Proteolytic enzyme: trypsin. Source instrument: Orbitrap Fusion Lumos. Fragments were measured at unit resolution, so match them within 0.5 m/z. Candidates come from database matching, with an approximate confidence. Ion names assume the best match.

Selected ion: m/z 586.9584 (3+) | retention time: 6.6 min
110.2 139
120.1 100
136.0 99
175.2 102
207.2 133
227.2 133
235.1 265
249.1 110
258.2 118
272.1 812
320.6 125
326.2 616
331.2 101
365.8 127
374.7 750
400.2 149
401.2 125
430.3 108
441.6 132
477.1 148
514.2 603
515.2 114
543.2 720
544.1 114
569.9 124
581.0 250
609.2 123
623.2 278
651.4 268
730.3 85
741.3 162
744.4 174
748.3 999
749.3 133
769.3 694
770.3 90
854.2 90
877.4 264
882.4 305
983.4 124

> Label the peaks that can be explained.
175.2 y1, 272.1 y2, 401.2 y3, 514.2 y4, 651.4 y5, 326.2 y5^2, 748.3 y6, 374.7 y6^2, 877.4 y7, 609.2 y10^2, 543.2 b4, 320.6 b5^2, 769.3 b6, 882.4 b7, 441.6 b7^2, 744.4 b12^2, 730.3 y6-H2O, 430.3 y7-H2O^2, 741.3 a6, 623.2 b10^2 or b5-NH3, 581.0 p-H2O^3, 110.2 immonium H, 515.2 y4 iso1, 544.1 b4 iso1, 749.3 y6 iso1, 770.3 b6 iso1

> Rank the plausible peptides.
REPC[Carbamidomethyl]PELEPHLEPR
Chance of being right: 99%

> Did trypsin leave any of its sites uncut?
1 missed, following R1.

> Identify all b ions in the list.
b4, b5, b6, b7 and b12.

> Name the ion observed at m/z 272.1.
At m/z 272.1 the ion is y2, which denotes the last 2 residues (PR), charge 1+.

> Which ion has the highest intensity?
m/z 748.3 represents y6, namely the last 6 residues (PHLEPR), charge 1+.